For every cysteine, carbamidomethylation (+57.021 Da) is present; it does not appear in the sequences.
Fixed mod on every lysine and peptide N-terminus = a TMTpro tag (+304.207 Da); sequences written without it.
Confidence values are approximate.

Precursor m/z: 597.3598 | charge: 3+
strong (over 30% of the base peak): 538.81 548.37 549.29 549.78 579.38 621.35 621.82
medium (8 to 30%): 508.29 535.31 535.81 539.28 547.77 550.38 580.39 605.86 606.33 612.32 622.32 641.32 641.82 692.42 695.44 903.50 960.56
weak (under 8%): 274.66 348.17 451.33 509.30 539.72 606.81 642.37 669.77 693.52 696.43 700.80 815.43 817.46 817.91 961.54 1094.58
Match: ENKDFPK
Estimated confidence: 70%
Measured neutral mass: 1789.058 Da
Assigned peaks:
548.37  y2 or b2
621.82  b5²⁺ or y5²⁺
539.28  b4-H2O²⁺
695.44  y3
348.17  y3²⁺
451.33  y1
696.43  y3+i

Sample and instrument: The analysed material came from Macaca mulatta. Recorded for this sample: run type: fraction series; material: seminal fluid; mixed conditions: pre-THC, moderate THC, heavy THC and post-discontinuation samples plus pooled reference. The proteins underwent trypsin digestion. Run on Orbitrap Fusion. Fragments were measured at unit resolution, so match them within 0.5 m/z.